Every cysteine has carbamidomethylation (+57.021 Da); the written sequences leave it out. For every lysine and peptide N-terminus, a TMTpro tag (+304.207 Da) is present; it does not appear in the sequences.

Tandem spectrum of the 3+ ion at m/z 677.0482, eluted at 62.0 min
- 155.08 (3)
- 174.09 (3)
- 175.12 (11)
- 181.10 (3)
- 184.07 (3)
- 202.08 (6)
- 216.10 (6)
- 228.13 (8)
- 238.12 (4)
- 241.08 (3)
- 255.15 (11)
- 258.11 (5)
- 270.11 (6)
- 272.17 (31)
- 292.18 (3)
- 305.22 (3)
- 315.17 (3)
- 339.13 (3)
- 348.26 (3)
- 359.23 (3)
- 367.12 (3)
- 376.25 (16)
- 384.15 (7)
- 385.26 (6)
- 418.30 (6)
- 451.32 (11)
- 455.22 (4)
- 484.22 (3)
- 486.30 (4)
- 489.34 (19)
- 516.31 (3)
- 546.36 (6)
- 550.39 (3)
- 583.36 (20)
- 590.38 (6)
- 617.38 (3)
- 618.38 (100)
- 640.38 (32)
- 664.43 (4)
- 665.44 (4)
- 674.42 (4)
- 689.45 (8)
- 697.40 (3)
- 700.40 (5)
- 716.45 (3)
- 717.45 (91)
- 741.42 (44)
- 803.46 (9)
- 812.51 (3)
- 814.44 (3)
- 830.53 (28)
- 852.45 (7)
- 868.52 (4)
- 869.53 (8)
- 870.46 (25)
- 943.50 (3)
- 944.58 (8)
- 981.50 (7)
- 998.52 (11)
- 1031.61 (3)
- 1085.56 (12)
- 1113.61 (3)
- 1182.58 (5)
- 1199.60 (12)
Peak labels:
175.12 y1 +R
272.17 y2 +P
385.26 y3 +L
486.30 y4 +T
583.36 y5 +P
292.18 y5 2+
640.38 y6 +G
741.42 y7 +T
998.52 y9 +QE
1085.56 y10 +S
1199.60 y11 +N
376.25 b1 +A
489.34 b2 +L
618.38 b3 +E
717.45 b4 +V
830.53 b5 +L
944.58 b6 +N
1031.61 b7 +S
255.15 y2-NH3
852.45 y8-H2O
981.50 y9-NH3
1182.58 y11-NH3
812.51 b5-H2O
348.26 a1
590.38 a3
689.45 a4
155.08 internal-GP
174.09 internal-NS-CO
184.07 internal-NS-H2O
202.08 internal-NS
216.10 internal-SQ
228.13 internal-LN
258.11 internal-QE
315.17 internal-LNS
305.22 tag ion
Best match: ALEVLNSQETGPTLPR
Certainty: 99%
Other candidates: none
Modifications: only the fixed ones
Formula: C82[13C]7H150N22[15N]2O29
Monoisotopic mass: 2028.1176 Da
Mass error: +2.5 ppm
Explained intensity: 79%
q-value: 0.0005
Protein match: Protein enabled homolog (ENAH, Q8N8S7)
Measured neutral mass: 2028.123 Da

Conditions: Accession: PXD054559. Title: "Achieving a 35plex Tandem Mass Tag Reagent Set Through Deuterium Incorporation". The biological material was derived from Homo sapiens. Sample conditions: material: cells. Digestion of the proteins employed trypsin. Fragmentation: HCD.